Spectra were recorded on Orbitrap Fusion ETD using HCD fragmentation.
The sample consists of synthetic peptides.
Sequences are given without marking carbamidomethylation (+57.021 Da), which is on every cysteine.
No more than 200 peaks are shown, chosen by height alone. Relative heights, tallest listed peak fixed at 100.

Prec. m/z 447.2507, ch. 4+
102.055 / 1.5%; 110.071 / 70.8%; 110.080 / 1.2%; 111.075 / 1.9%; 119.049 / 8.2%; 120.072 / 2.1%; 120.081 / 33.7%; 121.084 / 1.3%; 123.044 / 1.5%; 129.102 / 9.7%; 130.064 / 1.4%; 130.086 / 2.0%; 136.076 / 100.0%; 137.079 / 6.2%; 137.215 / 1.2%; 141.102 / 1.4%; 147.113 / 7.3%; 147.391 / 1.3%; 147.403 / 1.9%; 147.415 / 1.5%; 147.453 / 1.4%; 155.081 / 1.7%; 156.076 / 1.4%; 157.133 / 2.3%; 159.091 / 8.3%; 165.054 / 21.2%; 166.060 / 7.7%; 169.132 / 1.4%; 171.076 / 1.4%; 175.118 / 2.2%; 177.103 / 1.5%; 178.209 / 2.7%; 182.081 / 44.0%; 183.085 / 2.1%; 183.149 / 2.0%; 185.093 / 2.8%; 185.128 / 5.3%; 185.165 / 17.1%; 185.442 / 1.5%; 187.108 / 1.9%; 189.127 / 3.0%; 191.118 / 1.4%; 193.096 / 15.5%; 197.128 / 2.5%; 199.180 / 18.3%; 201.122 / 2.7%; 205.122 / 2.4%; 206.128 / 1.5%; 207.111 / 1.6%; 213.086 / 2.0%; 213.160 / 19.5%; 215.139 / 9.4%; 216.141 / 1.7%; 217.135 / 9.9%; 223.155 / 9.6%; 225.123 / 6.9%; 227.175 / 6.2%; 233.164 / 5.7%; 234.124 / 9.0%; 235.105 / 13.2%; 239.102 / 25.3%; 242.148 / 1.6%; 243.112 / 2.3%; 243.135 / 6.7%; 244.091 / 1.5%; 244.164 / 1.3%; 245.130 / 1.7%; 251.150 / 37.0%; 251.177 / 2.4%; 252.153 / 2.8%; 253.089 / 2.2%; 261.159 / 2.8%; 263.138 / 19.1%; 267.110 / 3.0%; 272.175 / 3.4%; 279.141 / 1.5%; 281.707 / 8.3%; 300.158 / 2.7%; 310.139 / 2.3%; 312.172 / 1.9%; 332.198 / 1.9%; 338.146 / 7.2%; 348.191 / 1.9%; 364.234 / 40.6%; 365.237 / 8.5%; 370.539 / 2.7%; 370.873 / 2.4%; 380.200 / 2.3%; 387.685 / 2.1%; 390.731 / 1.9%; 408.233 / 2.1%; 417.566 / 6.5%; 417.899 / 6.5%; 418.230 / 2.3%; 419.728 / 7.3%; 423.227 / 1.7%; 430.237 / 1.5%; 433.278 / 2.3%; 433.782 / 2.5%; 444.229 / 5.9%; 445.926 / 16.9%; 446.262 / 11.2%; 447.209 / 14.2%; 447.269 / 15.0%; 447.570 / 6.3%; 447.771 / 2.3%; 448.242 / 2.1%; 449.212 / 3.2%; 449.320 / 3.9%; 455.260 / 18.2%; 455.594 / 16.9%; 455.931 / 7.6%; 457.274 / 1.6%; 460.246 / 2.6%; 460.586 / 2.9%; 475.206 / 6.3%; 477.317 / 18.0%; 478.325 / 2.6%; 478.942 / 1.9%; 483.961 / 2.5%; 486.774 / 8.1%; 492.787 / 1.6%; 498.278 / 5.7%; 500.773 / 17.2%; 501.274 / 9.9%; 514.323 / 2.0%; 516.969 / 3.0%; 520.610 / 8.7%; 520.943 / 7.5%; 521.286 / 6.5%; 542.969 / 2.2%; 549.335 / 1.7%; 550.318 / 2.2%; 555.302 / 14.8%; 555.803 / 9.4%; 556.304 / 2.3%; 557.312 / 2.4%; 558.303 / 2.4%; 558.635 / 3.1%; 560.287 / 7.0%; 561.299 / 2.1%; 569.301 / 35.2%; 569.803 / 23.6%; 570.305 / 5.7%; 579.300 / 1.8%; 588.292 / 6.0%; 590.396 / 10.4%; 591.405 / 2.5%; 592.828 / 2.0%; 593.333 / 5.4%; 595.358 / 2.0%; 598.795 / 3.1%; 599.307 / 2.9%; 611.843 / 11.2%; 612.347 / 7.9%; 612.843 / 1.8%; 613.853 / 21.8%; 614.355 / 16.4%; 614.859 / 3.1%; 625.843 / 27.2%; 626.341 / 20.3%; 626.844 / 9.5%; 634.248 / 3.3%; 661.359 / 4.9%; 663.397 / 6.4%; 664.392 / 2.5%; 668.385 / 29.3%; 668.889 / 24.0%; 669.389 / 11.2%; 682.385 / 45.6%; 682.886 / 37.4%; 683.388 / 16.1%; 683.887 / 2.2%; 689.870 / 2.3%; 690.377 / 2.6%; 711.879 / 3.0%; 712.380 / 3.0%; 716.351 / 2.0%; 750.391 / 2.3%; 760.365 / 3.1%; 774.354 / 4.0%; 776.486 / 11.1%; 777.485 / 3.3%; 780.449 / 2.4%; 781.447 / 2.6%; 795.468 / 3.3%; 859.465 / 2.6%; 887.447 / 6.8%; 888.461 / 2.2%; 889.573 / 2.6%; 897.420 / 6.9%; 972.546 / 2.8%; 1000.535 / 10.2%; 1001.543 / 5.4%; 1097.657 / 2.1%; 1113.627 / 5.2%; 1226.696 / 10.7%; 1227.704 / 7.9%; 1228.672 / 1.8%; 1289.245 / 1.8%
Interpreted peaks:
* 102.055 = E immonium
* 110.071 = H immonium
* 111.075 = H immonium isotope
* 136.076 = Y immonium
* 137.079 = Y immonium isotope
* 157.133 = int(LA-CO)
* 159.091 = W immonium
* 182.081 = y1
* 183.085 = y1 isotope
* 185.128 = int(LA)
* 199.180 = a2
* 223.155 = int(LH-CO)
* 227.175 = b2
* 239.102 = y2
* 242.148 = int(LAG)
* 251.150 = int(LH)
* 252.153 = int(LH) isotope
* 267.110 = int(EH)
* 310.139 = y3
* 338.146 = int(HAE)
* 364.234 = b3
* 365.237 = b3 isotope
* 423.227 = y4
* 449.212 = y8(2+)
* 449.320 = a4
* 455.260 = b11(3+)
* 455.594 = b11(3+) isotope
* 455.931 = b11(3+) 2nd isotope
* 475.206 = int(HAEH)
* 477.317 = b4
* 478.325 = b4 isotope
* 520.610 = y13(3+)
* 520.943 = y13(3+) isotope
* 521.286 = y13(3+) 2nd isotope
* 549.335 = b9(2+)
* 550.318 = int(HLIW)
* 558.303 = y14(3+)
* 558.635 = y14(3+) isotope
* 560.287 = y5
* 561.299 = y5 isotope
* 590.396 = b5
* 591.405 = b5 isotope
* 598.795 = y10(2+)
* 599.307 = y10(2+) isotope
* 613.853 = b10(2+)
* 614.355 = b10(2+) isotope
* 614.859 = b10(2+) 2nd isotope
* 682.385 = b11(2+)
* 682.886 = b11(2+) isotope
* 683.388 = b11(2+) 2nd isotope
* 683.887 = b11(2+) 3rd isotope
* 711.879 = y12(2+)
* 712.380 = y12(2+) isotope
* 760.365 = y7
* 776.486 = b6
* 777.485 = b6 isotope
* 889.573 = b7
* 897.420 = y8
* 1097.657 = b9
* 1226.696 = b10
* 1227.704 = b10 isotope
Assignment: LLHLIWIHAEHLAGY
Certainty: confident, 99%
Chemical formula: C87H128N22O19; Precursor mass error: +0.6 ppm; Cleavage: one end was not made by the enzyme